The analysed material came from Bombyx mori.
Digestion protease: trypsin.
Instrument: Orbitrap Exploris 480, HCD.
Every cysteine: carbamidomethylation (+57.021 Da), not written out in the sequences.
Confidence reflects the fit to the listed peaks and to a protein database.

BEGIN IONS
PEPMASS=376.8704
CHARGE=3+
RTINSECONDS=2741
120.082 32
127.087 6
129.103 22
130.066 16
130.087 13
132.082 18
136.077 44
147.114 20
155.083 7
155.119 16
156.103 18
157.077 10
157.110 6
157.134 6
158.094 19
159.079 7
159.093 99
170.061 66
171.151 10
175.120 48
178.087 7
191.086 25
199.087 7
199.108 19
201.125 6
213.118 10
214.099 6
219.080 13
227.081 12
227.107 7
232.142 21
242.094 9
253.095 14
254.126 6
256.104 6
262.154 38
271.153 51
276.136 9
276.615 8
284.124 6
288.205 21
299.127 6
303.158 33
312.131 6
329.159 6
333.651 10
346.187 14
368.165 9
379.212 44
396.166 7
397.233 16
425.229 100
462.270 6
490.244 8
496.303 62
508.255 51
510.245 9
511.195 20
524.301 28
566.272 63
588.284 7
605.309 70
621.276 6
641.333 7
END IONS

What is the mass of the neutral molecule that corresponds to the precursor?
First m/z − 1.00728, then × 3: 1127.589 Da.

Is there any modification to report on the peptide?
None.

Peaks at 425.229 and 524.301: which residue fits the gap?
The step is 99.072; valine (V) has residue mass 99.068 and matches it.

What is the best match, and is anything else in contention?
RNPGVPEGFR
ID confidence: high

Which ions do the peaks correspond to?
425.229 b4, 605.309 y5, 496.303 a5, 508.255 y4, 271.153 b2, 175.120 y1, 379.212 y3, 303.158 y5^2, 120.082 immonium F, 524.301 b5, 158.094 y1-17, 397.233 a4, 213.118 b4^2, 490.244 y4-18, 588.284 y5-17, 155.083 internal PG, 157.110 y1-18, 127.087 internal PG-28, 254.126 b2-17, 284.124 internal PEG

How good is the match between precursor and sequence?
The theoretical value, m/z 376.8685, yields a relative error of +5.1 ppm.

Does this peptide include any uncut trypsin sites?
1 (after R1).

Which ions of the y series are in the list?
y1, y3, y4 and y5.